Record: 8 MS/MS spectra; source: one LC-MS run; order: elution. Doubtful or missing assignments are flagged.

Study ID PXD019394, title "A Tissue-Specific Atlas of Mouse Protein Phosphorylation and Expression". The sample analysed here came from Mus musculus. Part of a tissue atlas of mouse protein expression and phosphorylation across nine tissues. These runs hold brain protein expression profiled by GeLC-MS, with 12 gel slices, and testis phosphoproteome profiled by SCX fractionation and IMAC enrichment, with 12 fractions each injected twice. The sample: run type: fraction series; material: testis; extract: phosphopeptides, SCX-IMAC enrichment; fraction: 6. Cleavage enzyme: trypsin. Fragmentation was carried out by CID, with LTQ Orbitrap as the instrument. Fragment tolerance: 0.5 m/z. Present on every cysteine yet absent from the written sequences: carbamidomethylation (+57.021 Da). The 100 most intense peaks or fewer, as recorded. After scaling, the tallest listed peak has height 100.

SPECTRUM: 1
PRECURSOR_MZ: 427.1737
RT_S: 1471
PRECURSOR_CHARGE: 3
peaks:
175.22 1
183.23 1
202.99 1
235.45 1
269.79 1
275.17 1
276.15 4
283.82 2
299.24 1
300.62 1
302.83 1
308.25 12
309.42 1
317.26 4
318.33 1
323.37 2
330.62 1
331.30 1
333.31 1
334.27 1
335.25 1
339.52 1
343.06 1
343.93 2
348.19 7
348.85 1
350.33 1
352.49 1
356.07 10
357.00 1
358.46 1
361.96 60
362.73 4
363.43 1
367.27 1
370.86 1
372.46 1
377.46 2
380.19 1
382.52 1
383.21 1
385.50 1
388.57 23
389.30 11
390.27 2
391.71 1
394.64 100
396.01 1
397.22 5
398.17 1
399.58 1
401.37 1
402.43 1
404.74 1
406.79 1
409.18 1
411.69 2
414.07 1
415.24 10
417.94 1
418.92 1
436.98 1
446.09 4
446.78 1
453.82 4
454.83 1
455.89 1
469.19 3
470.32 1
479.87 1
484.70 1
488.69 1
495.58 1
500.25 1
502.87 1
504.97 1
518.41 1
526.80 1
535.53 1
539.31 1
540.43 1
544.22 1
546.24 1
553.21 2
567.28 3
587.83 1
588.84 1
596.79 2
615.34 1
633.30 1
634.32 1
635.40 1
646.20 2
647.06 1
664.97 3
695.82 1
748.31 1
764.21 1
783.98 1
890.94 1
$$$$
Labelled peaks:
m/z 276.15: y2
m/z 389.30: y3
m/z 308.25: y5(2+)
m/z 664.97: b5
m/z 446.09: b7(2+)
m/z 567.28: b5-H3PO4
m/z 397.22: b7-H3PO4(2+)
m/z 453.82: b8-H3PO4(2+)
m/z 394.64: parent-H3PO4(3+)
m/z 390.27: y3 iso1
Leading candidate: SS(ph)RSS(ph)PELTR
Posterior probability: 35%
Alternatives: SSRS(ph)S(ph)PELTR 25%; S(ph)SRSS(ph)PELTR 15%; SS(ph)RS(ph)SPELTR 10%
Positional isomers that this scan does not fully resolve.
Source protein: Serine/arginine repetitive matrix protein 2 (Srrm2, Q8BTI8); Protein's organism: Mus musculus; Neutral mass: 1278.499 Da

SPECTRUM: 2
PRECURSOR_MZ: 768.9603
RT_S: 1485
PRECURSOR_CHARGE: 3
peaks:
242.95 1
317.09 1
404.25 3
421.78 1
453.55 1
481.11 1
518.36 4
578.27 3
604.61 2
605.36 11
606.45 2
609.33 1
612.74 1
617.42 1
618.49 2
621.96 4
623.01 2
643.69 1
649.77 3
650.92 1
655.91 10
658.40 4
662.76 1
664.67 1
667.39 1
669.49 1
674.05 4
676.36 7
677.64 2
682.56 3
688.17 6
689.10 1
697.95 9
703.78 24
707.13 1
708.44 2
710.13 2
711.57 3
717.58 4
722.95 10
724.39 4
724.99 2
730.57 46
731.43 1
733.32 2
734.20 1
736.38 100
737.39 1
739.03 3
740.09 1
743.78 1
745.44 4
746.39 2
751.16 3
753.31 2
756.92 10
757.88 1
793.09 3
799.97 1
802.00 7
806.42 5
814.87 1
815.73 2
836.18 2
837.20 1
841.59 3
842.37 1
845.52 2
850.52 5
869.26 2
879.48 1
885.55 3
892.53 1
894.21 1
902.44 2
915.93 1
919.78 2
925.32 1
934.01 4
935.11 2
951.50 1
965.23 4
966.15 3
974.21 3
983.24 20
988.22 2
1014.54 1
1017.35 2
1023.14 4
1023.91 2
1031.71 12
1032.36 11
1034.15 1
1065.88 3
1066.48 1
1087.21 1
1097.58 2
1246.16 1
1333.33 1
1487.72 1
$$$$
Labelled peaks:
m/z 404.25: y4
m/z 518.36: y5
m/z 605.36: y6
m/z 676.36: y7
m/z 1031.71: y18(2+)
m/z 1065.88: b19(2+)
m/z 745.44: y8-H2O
m/z 621.96: y12-H3PO4(2+)
m/z 751.16: y14-H3PO4(2+)
m/z 722.95: b12-H3PO4(2+)
m/z 806.42: b13-H2O(2+)
m/z 802.00: b14-H3PO4(2+)
m/z 902.44: b16-H3PO4(2+)
m/z 655.91: y18-H3PO4(3+) or y17(3+)
m/z 983.24: y17(2+) or y18-H3PO4(2+)
m/z 736.38: parent-H3PO4(3+)
m/z 606.45: y6 iso1
Leading candidate: LEPTHEEES(ph)NS(ph)ESASNSAAR
Posterior probability: 50%
Alternatives: LEPTHEEES(ph)NSES(ph)ASNSAAR 40%; LEPTHEEESNS(ph)ES(ph)ASNSAAR 10%
Positional isomers that this scan does not fully resolve.
Source protein: Transcription termination factor 1 (Ttf1, Q62187); Protein's organism: Mus musculus; Neutral mass: 2303.859 Da

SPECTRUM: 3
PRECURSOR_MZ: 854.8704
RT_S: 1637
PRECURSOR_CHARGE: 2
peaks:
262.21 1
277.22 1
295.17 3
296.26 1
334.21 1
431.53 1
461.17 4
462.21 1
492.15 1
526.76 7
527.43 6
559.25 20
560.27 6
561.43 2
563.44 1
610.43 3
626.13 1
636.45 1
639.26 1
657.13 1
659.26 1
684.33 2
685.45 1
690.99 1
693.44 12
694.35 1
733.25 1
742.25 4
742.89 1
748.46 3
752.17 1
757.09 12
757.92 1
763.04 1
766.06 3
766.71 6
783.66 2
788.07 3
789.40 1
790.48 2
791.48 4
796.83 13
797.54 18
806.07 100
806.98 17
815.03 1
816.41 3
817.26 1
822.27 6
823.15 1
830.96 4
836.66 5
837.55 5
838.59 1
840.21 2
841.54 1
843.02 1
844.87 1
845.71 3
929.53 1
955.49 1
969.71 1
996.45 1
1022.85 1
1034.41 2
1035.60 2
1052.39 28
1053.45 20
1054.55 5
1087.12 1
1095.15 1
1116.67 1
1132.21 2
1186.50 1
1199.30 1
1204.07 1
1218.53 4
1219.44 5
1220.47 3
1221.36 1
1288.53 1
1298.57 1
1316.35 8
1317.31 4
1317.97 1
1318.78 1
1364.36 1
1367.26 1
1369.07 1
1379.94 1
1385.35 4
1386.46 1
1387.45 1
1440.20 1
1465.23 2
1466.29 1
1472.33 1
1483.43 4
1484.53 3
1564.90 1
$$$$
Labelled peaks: -
Leading candidate: no reliable match
Neutral mass: 1707.726 Da

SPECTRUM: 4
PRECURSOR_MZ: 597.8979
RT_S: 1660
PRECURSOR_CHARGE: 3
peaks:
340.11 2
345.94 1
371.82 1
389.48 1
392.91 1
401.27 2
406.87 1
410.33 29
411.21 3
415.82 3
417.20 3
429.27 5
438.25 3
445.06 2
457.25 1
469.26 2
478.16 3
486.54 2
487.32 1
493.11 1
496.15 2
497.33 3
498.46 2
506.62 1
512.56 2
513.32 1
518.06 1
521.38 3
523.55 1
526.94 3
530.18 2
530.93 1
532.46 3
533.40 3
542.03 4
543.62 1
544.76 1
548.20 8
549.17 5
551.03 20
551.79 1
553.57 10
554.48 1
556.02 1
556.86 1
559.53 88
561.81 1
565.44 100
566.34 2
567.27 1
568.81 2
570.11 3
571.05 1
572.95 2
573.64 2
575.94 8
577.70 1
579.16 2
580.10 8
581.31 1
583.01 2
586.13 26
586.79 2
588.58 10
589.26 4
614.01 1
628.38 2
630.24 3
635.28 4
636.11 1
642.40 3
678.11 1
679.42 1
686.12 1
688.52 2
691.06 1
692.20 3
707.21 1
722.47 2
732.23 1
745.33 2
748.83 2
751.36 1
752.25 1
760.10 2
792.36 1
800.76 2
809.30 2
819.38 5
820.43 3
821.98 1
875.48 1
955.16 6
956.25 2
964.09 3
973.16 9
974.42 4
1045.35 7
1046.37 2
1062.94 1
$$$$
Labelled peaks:
m/z 417.20: y3
m/z 548.20: y4
m/z 635.28: y5
m/z 722.47: y6
m/z 819.38: y7
m/z 410.33: y7(2+)
m/z 551.03: y10(2+)
m/z 692.20: b5
m/z 973.16: b8
m/z 579.16: b10(2+)
m/z 745.33: b13(2+)
m/z 565.44: parent-H3PO4(3+)
m/z 636.11: y5 iso1
m/z 820.43: y7 iso1
Leading candidate: RNS(ph)SS(ph)PPSPSSMNQR
Posterior probability: 40%
Alternatives: RNSS(ph)S(ph)PPSPSSMNQR 40%; RNS(ph)S(ph)SPPSPSSMNQR 10%; RNSSS(ph)PPS(ph)PSSMNQR 5%
Positional isomers that this scan does not fully resolve.
Source protein: Interferon regulatory factor 2-binding protein 2 (Irf2bp2, E9Q1P8); Protein's organism: Mus musculus; Neutral mass: 1790.672 Da

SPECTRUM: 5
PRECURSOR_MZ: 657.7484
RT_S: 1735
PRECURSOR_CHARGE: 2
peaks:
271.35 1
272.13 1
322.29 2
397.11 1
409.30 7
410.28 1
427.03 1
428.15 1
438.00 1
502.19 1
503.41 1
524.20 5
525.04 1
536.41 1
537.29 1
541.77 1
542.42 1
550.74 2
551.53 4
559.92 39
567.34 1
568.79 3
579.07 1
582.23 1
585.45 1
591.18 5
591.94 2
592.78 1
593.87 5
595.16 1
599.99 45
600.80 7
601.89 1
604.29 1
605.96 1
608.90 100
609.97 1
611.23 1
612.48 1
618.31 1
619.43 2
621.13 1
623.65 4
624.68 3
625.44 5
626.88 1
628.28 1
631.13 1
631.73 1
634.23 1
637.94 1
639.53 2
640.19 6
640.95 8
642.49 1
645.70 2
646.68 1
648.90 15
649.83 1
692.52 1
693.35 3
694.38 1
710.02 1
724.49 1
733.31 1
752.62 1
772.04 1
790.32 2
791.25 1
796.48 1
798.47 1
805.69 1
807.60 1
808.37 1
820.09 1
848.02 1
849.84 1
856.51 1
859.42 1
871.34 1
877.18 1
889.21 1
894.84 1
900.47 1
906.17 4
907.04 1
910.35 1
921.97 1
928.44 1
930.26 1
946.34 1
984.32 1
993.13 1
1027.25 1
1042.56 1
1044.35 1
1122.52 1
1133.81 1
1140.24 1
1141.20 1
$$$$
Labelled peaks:
m/z 409.30: y3
m/z 524.20: y4
m/z 906.17: b7
m/z 693.35: b6-H3PO4
m/z 608.90: parent-H3PO4(2+)
m/z 648.90: parent-H2O(2+)
m/z 525.04: y4 iso1
m/z 694.38: b6-H3PO4 iso1
m/z 907.04: b7 iso1
Leading candidate: NRS(ph)SS(ph)VDSFR
Posterior probability: 45%
Alternatives: NRSS(ph)S(ph)VDSFR 45%; NRS(ph)S(ph)SVDSFR 5%
Positional isomers that this scan does not fully resolve.
Source protein: Centrosomal protein CCDC61 (Ccdc61, Q3UJV1); Protein's organism: Mus musculus; Neutral mass: 1313.482 Da

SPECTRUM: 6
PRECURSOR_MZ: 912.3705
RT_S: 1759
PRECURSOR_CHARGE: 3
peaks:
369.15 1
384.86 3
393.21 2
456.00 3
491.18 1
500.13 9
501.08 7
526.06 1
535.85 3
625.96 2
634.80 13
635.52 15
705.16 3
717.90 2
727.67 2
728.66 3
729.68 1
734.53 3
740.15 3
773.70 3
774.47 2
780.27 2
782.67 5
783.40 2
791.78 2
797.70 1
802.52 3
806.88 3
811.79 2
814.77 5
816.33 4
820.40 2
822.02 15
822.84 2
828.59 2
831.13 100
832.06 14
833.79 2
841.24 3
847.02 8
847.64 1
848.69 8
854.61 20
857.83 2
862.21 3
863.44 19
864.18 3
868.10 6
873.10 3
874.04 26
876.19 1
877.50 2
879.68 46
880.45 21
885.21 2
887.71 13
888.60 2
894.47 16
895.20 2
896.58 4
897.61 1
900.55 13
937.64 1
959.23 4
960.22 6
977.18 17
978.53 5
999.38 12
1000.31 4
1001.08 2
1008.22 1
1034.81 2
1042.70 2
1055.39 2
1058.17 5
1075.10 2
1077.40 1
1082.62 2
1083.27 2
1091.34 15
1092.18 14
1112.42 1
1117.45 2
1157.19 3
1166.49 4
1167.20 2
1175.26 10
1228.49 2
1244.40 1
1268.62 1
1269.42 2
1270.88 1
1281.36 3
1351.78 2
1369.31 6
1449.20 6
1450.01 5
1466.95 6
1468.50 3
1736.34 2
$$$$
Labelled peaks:
m/z 999.38: y10
m/z 500.13: y10(2+)
m/z 634.80: y13(2+)
m/z 831.13: y17(2+)
m/z 978.53: y19(2+)
m/z 1175.26: y22(2+)
m/z 854.61: y24(3+)
m/z 894.47: b8
m/z 1269.42: b11
m/z 977.18: b9-H3PO4
m/z 1058.17: b9-NH3
m/z 1091.34: y21(2+) or b22-H3PO4(2+)
m/z 879.68: parent-H3PO4(3+)
m/z 1000.31: y10 iso1
Leading candidate: SSPDS(ph)PENT(ph)PPPTPTAPSSGSQHSGR
Posterior probability: 55%
Alternatives: SS(ph)PDSPENT(ph)PPPTPTAPSSGSQHSGR 30%; S(ph)SPDSPENT(ph)PPPTPTAPSSGSQHSGR 10%
Positional isomers that this scan does not fully resolve.
Source protein: SPT3, SAGA and STAGA complex component (Supt3, B0QZW4); Protein's organism: Mus musculus; Neutral mass: 2734.090 Da

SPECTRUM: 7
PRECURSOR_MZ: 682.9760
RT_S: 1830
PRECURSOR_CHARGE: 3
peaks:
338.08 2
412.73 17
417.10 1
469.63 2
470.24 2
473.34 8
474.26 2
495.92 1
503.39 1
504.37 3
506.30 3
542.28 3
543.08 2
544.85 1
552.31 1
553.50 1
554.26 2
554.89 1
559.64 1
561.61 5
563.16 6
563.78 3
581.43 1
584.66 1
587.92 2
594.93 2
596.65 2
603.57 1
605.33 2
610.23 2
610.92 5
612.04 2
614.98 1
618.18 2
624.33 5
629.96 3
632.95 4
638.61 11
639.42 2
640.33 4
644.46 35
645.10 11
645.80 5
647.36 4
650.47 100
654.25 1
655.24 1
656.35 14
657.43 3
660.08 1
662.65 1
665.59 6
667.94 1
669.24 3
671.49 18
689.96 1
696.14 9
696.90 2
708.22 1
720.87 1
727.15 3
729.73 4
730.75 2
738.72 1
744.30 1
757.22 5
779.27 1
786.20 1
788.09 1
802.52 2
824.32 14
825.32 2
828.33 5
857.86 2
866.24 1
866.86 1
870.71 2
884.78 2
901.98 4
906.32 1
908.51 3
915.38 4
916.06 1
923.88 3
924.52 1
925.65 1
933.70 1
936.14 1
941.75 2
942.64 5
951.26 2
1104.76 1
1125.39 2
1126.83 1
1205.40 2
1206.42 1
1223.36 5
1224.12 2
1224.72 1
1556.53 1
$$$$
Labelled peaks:
m/z 473.34: y5
m/z 640.33: y6
m/z 727.15: y7
m/z 824.32: y8
m/z 412.73: y8(2+)
m/z 610.23: y11(2+)
m/z 645.80: y12(2+)
m/z 696.14: y13(2+)
m/z 802.52: y15(2+)
m/z 923.88: y17(2+)
m/z 656.35: b6
m/z 757.22: b7
m/z 828.33: b8
m/z 1223.36: b11
m/z 542.28: y6-H3PO4
m/z 504.37: y10-H3PO4(2+)
m/z 596.65: y12-H3PO4(2+)
m/z 647.36: y13-H3PO4(2+)
m/z 506.30: b10-H3PO4(2+)
m/z 563.16: b11-H3PO4(2+)
m/z 901.98: b18-H3PO4(2+)
m/z 650.47: parent-H3PO4(3+)
m/z 474.26: y5 iso1
m/z 657.43: b6 iso1
m/z 825.32: y8 iso1
Leading candidate: VTDKVLTANS(ph)NPSS(ph)PSAAK
Posterior probability: 90%
Alternatives: VTDKVLTANS(ph)NPS(ph)SPSAAK 5%
Positional isomers that this scan does not fully resolve.
Modified residues: phosphorylation on S10 and phosphorylation on S14; Formula: C79H137N23O36P2; Calculated monoisotopic mass: 2045.9072 Da; Matched intensity: 52%; Cleavages seen: 9 of 18; Source protein: MRG/MORF4L-binding protein (Mrgbp, Q9DAT2); Protein's organism: Mus musculus; Neutral mass: 2045.906 Da

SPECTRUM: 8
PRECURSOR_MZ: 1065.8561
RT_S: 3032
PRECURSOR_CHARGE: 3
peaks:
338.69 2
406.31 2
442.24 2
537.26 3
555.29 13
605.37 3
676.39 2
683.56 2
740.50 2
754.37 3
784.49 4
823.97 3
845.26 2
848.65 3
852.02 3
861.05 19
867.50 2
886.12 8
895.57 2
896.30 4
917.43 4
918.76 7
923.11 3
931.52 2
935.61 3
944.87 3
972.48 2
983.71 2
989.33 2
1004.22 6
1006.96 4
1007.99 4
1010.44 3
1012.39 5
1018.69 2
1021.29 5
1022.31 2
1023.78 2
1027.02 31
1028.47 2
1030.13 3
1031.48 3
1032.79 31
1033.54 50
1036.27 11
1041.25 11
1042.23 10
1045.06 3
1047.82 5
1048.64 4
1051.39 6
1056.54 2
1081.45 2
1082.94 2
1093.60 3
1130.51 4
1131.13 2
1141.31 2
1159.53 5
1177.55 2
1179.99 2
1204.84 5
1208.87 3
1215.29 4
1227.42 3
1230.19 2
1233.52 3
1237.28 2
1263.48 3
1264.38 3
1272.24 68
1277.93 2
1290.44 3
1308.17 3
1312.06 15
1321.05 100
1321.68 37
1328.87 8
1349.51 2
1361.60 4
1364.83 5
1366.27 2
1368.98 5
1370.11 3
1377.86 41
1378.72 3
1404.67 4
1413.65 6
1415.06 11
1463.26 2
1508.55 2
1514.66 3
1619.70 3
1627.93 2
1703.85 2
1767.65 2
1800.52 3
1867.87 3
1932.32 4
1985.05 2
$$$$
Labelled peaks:
m/z 605.37: y5
m/z 338.69: y6(2+)
m/z 917.43: y8
m/z 861.05: y16(2+)
m/z 1130.51: y21(2+)
m/z 1321.05: y25(2+)
m/z 1377.86: y26(2+)
m/z 442.24: b5
m/z 555.29: b6
m/z 1028.47: y9-NH3
m/z 1703.85: y16-NH3
m/z 1159.53: y23-H3PO4(2+)
m/z 1328.87: y26-H3PO4(2+)
m/z 886.12: y26-H3PO4(3+)
m/z 1415.06: y28-H3PO4(2+)
m/z 1036.27: y30-H2O(3+)
m/z 537.26: b6-H2O
m/z 1027.02: b22-H3PO4(2+)
m/z 1272.24: y25-H3PO4(2+) or y24(2+)
m/z 1312.06: b27-H3PO4(2+) or y25-H2O(2+)
m/z 1033.54: parent-H3PO4(3+)
Leading candidate: APTTALPQGVVMAAS(ph)PGSLHSPQQLAEEATR
Posterior probability: 90%
Alternatives: nothing close
Modified residues: phosphorylation on S15; Formula: C133H220N39O48PS; Calculated monoisotopic mass: 3194.5431 Da; Matched intensity: 56%; Cleavages seen: 7 of 30; Source protein: cAMP-responsive element modulator (Crem, P27699); Protein's organism: Mus musculus; Neutral mass: 3194.546 Da